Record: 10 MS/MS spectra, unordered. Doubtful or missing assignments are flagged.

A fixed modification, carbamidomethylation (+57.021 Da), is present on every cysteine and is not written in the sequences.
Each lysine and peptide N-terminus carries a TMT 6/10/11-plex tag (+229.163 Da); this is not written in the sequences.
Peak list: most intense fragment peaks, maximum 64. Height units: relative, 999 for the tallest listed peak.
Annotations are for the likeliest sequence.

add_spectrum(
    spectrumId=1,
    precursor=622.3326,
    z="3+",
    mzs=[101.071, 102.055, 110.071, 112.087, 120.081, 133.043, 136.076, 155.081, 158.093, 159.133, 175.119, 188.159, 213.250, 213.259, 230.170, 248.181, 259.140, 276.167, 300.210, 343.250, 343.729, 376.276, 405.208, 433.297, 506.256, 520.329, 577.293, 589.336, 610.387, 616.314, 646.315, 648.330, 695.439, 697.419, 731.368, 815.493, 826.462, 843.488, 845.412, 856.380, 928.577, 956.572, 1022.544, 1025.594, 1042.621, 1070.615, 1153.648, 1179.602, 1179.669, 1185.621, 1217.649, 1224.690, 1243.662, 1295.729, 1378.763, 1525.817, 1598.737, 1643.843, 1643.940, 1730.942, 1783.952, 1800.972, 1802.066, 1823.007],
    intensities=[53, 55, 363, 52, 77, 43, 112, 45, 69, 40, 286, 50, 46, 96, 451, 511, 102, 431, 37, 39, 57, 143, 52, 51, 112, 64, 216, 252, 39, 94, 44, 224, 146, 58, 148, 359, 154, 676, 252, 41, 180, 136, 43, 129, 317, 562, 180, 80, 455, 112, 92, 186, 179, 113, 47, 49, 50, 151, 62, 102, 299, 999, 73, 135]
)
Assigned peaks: 175.119: y1 +R; 276.167: y2 +T; 405.208: y3 +E; 506.256: y4 +T; 577.293: y5 +A; 648.330: y6 +A; 843.488: b5; 956.572: b6 +I; 1070.615: b7 +N; 1217.649: b8 +M(ox); 158.093: y1-NH3; 259.140: y2-NH3; 731.368: y7-CH4SO; 845.412: y8-CH4SO; 610.387: b3-NH3; 697.419: b4-NH3; 826.462: b5-NH3; 1153.648: b8-CH4SO; 1224.690: b9-CH4SO; 1295.729: b10-CH4SO; 1525.817: b12-CH4SO; 815.493: a5; 928.577: a6; 1042.621: a7; 101.071: immonium Q; 102.055: immonium E; 112.087: immonium R-NH3; 230.170: cleaved tag
Possible sequences: {"RLQSEINM(ox)AATETR": 0.99}
Calculated monoisotopic mass: 1863.9676 Da | Precursor error: +4.5 ppm | Share of listed intensity explained: 52% | Backbone bonds with an ion: 9 of 13 | Species: Homo sapiens

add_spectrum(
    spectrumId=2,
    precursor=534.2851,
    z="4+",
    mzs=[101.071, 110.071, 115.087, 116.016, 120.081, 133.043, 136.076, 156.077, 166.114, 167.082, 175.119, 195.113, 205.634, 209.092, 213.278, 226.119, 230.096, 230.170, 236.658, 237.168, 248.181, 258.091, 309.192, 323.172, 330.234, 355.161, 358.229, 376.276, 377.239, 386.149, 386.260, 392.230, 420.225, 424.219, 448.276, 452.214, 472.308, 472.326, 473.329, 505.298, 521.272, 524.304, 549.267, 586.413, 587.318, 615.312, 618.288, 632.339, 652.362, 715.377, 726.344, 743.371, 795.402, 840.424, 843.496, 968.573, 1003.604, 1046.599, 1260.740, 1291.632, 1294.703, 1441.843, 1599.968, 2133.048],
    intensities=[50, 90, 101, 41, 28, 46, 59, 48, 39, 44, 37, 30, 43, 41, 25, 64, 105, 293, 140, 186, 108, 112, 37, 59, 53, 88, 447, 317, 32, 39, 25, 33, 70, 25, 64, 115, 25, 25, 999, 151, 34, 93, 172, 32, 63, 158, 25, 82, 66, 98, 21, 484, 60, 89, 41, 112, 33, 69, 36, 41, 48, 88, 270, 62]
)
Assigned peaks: 376.276: y1 +K; 473.329: y2 +P; 237.168: y2^2; 586.413: y3 +I; 843.496: y5 +PC; 1294.703: y9; 358.229: b1 +Q; 615.312: b3 +PC; 743.371: b4 +Q; 840.424: b5 +P; 1291.632: b9; 726.344: b4-NH3; 330.234: a1; 587.318: a3; 715.377: a4; 195.113: int(PP); 226.119: int(QP); 230.096: int(PC-CO); 258.091: int(PC); 323.172: int(QPP); 355.161: int(PQE); 386.149: int(PCQ); 420.225: int(QPPP); 452.214: int(PPQE); 549.267: int(PPPQE); 101.071: immonium Q; 133.043: immonium C(cam); 230.170: cleaved tag
Possible sequences: {"QPCQPPPQEPCIPK": 0.99}
Calculated monoisotopic mass: 2133.1117 Da | Precursor error: -0.2 ppm | Share of listed intensity explained: 65% | Backbone bonds with an ion: 8 of 13

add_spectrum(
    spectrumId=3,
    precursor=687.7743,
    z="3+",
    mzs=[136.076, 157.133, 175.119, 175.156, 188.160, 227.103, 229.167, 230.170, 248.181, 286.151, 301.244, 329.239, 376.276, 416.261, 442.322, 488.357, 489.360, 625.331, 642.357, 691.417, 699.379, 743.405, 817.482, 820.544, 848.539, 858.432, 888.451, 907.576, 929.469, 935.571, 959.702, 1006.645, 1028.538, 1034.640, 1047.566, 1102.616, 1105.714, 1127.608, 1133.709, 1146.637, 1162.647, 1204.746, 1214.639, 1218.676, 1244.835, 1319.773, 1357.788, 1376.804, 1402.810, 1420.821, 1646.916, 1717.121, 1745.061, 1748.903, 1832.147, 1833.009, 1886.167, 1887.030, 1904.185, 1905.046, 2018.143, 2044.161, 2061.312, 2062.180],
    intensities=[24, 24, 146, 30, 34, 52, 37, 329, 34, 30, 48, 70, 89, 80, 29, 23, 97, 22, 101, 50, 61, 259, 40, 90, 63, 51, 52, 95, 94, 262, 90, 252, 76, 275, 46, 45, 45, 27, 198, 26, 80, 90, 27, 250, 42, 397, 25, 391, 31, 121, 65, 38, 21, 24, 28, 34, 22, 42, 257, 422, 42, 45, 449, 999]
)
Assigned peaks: 376.276: y1 +K; 489.360: y2 +L; 959.702: y4 +KL; 1244.835: y7 +AVD; 1717.121: y9 +KD; 817.482: b3 +DKD; 1102.616: b6 +AVD; 2061.312: prec; 230.170: cleaved tag
Possible sequences: {"DKDAVDKLLK": 0.90}
Calculated monoisotopic mass: 2060.3017 Da | Precursor error: -0.3 ppm | Share of listed intensity explained: 16% | Backbone bonds with an ion: 5 of 9 | Species: Homo sapiens

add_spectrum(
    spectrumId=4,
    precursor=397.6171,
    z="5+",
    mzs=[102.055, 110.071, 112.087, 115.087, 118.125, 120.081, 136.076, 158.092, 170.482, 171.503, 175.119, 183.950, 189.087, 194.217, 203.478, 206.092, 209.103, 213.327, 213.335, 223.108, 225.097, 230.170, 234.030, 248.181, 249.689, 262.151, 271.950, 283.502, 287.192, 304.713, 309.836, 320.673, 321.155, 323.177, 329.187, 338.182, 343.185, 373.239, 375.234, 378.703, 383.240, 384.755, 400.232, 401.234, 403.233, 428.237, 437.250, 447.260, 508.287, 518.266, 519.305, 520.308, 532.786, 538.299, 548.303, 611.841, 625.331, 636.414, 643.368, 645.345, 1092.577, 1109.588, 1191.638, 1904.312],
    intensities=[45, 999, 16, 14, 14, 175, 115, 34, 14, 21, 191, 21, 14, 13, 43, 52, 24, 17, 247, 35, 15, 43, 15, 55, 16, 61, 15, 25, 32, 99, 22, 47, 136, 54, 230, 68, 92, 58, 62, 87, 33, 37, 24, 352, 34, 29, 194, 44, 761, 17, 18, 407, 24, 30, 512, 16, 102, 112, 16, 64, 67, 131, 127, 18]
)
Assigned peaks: 175.119: y1 +R; 262.151: y2 +S; 375.234: y3 +L; 538.299: y4 +Y; 625.331: y5 +S; 636.414: b3 +RIH; 447.260: b5^2 +QE; 1109.588: b7 +SE; 611.841: b8^2 +L; 158.092: y1-NH3; 338.182: int(LHS); 102.055: immonium E; 110.071: immonium H; 112.087: immonium R-NH3; 136.076: immonium Y; 230.170: cleaved tag
Possible sequences: {"RIHQESELHSYLSR": 0.99}
Calculated monoisotopic mass: 1983.0489 Da | Precursor error: +0.1 ppm | Share of listed intensity explained: 32% | Backbone bonds with an ion: 9 of 13 | Species: Homo sapiens

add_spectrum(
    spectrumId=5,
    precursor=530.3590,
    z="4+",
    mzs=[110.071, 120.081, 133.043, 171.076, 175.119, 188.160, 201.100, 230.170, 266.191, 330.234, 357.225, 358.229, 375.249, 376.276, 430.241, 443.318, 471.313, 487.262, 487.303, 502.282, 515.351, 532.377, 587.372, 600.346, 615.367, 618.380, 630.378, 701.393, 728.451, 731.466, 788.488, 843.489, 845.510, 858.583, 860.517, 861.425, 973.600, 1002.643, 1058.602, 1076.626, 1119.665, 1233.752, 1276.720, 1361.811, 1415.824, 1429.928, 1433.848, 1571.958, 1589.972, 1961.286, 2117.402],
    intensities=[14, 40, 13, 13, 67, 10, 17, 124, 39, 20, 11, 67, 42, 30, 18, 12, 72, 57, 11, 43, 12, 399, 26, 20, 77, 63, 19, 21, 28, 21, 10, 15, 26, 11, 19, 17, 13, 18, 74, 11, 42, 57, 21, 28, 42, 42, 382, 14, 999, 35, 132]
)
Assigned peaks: 175.119: y1 +R; 532.377: b5^2; 110.071: immonium H; 230.170: cleaved tag
Possible sequences: {"KLIHLEIKPAIR": 0.60}

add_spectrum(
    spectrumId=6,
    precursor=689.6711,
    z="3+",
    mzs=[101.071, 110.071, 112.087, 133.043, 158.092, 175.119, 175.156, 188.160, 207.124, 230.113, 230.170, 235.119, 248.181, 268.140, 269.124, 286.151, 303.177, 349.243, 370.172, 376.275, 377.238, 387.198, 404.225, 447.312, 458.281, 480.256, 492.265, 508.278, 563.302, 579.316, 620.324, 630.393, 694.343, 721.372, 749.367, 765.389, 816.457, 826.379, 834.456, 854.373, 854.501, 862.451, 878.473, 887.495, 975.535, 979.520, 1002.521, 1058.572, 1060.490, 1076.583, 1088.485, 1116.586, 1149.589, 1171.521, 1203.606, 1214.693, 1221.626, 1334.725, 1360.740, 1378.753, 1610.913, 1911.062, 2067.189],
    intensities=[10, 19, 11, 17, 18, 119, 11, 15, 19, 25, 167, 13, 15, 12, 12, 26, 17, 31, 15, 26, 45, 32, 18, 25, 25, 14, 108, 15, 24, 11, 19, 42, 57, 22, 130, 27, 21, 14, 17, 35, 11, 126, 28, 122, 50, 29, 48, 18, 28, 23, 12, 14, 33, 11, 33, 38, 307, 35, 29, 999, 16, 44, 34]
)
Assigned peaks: 175.119: y1 +R; 480.256: y4 +FGT; 765.389: y7 +GVE; 878.473: y8 +I; 979.520: y9 +T; 1116.586: y10 +H; 377.238: b1 +F; 508.278: b2 +M; 579.316: b3 +A; 694.343: b4 +D; 854.373: b5 +C; 1088.485: b7 +PH; 158.092: y1-NH3; 1171.521: b8-H2O; 349.243: a1; 826.379: a5; 1060.490: a7; 110.071: immonium H; 112.087: immonium R-NH3; 133.043: immonium C(cam); 230.170: cleaved tag
Possible sequences: {"FMADCPHTIGVEFGTR": 0.90}
Calculated monoisotopic mass: 2065.9917 Da | Precursor error: -0.1 ppm | Share of listed intensity explained: 21% | Backbone bonds with an ion: 11 of 15 | Species: Homo sapiens

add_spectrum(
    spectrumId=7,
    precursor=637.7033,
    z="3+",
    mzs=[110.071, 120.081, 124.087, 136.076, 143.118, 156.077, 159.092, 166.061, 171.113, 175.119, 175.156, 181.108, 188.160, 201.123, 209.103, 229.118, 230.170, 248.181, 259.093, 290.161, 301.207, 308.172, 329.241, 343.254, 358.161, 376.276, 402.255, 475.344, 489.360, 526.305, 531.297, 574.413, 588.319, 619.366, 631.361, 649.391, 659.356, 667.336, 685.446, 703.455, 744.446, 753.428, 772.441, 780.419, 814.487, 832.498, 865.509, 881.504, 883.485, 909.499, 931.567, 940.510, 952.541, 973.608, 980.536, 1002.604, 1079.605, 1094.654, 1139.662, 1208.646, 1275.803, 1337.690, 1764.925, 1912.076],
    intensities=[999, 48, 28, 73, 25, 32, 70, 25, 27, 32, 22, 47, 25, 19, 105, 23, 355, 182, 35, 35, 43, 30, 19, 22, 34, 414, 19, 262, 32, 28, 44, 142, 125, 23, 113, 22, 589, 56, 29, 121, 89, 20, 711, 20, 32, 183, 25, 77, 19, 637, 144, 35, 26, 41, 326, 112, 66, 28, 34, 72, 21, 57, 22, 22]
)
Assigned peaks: 376.276: y1 +K; 475.344: y2 +V; 574.413: y3 +V; 703.455: y4 +E; 832.498: y5 +E; 931.567: y6 +V; 1002.604: y7 +A; 1139.662: y8 +H; 301.207: b1 +A; 402.255: b2 +T; 531.297: b3 +E; 588.319: b4 +G; 659.356: b5 +A; 772.441: b6 +I; 909.499: b7 +H; 980.536: b8 +A; 1079.605: b9 +V; 1208.646: b10 +E; 1337.690: b11 +E; 685.446: y4-H2O; 814.487: y5-H2O; 631.361: a5; 744.446: a6; 881.504: a7; 952.541: a8; 143.118: int(AV-CO); 171.113: int(AV); 181.108: int(HA-CO); 201.123: int(VE-CO); 209.103: int(HA); 229.118: int(VE); 259.093: int(EE); 308.172: int(HAV); 358.161: int(VEE); 110.071: immonium H; 230.170: cleaved tag
Possible sequences: {"ATEGAIHAVEEVVK": 0.99}
Calculated monoisotopic mass: 1910.0879 Da | Precursor error: +0.1 ppm | Share of listed intensity explained: 86% | Backbone bonds with an ion: 13 of 13 | Species: Homo sapiens

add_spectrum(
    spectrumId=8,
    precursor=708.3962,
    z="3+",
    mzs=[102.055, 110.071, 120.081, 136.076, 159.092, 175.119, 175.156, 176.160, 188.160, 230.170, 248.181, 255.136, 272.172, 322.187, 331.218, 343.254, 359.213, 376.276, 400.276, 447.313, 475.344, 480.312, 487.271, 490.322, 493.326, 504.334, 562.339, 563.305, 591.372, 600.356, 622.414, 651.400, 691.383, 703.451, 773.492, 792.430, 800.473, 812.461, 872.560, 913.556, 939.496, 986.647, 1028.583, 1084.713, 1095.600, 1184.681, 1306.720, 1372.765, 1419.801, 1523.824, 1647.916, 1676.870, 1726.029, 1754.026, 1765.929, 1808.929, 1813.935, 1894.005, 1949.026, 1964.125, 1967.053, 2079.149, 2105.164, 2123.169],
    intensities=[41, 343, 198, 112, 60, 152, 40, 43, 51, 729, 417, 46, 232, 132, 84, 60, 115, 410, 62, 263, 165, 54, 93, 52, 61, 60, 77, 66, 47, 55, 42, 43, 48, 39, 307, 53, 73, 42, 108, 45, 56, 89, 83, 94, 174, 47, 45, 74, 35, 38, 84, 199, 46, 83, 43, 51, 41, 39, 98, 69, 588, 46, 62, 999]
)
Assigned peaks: 376.276: y1 +K; 447.313: y2 +A; 562.339: y3 +D; 691.383: y4 +E; 792.430: y5 +T; 939.496: y6 +F; 1095.600: y7 +R; 1523.824: y11; 359.213: b1 +E; 487.271: b2 +Q; 600.356: b3 +L; 800.473: b5 +SL; 913.556: b6 +L; 1028.583: b7 +D; 1184.681: b8 +R; 1676.870: b12; 331.218: a1; 2123.169: prec; 102.055: immonium E; 120.081: immonium F; 230.170: cleaved tag
Possible sequences: {"EQLSLLDRFTEDAK": 0.99}
Calculated monoisotopic mass: 2122.1676 Da | Precursor error: -0.4 ppm | Share of listed intensity explained: 47% | Backbone bonds with an ion: 12 of 13 | Species: Homo sapiens

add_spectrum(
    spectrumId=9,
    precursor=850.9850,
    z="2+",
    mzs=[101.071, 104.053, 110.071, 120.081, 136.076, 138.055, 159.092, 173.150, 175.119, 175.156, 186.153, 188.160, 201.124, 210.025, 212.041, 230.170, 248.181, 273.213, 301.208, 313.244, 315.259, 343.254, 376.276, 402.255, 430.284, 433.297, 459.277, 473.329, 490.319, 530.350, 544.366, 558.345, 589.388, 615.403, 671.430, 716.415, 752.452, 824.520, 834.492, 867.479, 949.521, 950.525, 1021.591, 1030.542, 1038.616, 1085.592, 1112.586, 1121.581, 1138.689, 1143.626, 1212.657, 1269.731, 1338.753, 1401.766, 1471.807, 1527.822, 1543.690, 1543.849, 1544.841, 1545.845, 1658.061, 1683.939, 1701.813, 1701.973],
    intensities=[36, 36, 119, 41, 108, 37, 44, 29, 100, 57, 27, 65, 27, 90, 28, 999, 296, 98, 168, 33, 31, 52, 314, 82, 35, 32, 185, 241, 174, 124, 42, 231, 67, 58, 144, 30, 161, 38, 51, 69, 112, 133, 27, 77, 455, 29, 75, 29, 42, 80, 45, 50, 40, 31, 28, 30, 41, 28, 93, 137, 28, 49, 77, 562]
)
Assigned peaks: 376.276: y1 +K; 490.319: y2 +N; 589.388: y3 +V; 752.452: y4 +Y; 867.479: y5 +D; 1030.542: y6 +Y; 1143.626: y7 +L; 301.208: b1 +A; 402.255: b2 +T; 459.277: b3 +G; 558.345: b4 +V; 671.430: b5 +L; 834.492: b6 +Y; 949.521: b7 +D; 1112.586: b8 +Y; 273.213: a1; 530.350: a4; 136.076: immonium Y; 230.170: cleaved tag; 950.525: b7 isotope
Possible sequences: {"ATGVLYDYVNK": 0.99}
Calculated monoisotopic mass: 1699.9551 Da | Precursor error: +0.2 ppm | Share of listed intensity explained: 50% | Backbone bonds with an ion: 10 of 10 | Species: Homo sapiens

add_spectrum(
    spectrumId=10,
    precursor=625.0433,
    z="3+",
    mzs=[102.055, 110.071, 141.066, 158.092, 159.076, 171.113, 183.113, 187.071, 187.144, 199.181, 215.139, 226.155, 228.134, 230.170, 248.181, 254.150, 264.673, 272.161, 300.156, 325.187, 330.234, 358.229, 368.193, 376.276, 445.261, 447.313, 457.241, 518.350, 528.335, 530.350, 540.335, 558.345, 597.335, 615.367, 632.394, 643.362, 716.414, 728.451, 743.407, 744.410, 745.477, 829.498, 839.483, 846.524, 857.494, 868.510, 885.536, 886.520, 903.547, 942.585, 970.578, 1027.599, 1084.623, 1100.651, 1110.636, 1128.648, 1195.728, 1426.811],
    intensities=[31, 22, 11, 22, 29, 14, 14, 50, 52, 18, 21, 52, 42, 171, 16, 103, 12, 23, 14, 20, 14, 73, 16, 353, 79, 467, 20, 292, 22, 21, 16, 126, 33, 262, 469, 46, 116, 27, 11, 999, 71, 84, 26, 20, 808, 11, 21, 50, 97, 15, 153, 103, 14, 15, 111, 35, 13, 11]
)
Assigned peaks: 376.276: y1 +K; 447.313: y2 +A; 518.350: y3 +A; 632.394: y4 +N; 745.477: y5 +L; 846.524: y6 +T; 903.547: y7 +G; 358.229: b1 +Q; 445.261: b2 +S; 558.345: b3 +L; 615.367: b4 +G; 744.410: b5 +E; 857.494: b6 +L; 970.578: b7 +I; 1027.599: b8 +G; 1128.648: b9 +T; 1426.811: b12 +LNA; 728.451: y5-NH3; 829.498: y6-NH3; 885.536: y7-H2O; 886.520: y7-NH3; 540.335: b3-H2O; 839.483: b6-H2O; 1110.636: b9-H2O; 330.234: a1; 530.350: a3; 716.414: a5; 942.585: a7; 1100.651: a9; 141.066: int(GT-H2O); 159.076: int(GT); 171.113: int(LG); 187.071: int(GE); 187.144: int(TL-CO); 215.139: int(TL); 228.134: int(LN); 254.150: int(IGT-H2O); 272.161: int(IGT); 300.156: int(LGE); 102.055: immonium E; 230.170: cleaved tag
Possible sequences: {"QSLGELIGTLNAAK": 0.99}
Calculated monoisotopic mass: 1872.1086 Da | Precursor error: -0.3 ppm | Share of listed intensity explained: 94% | Backbone bonds with an ion: 13 of 13 | Species: Homo sapiens

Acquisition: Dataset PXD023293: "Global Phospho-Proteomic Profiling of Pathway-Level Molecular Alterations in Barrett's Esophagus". The biological material was derived from Homo sapiens. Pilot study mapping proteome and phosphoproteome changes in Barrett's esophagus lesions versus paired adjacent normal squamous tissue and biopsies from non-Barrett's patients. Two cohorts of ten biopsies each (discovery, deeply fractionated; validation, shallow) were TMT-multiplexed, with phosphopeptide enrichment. Protease for the digest: trypsin. MS/MS acquired on Q Exactive HF-X. Fragment peaks have been charge-reduced to 1+ wherever their charge could be determined.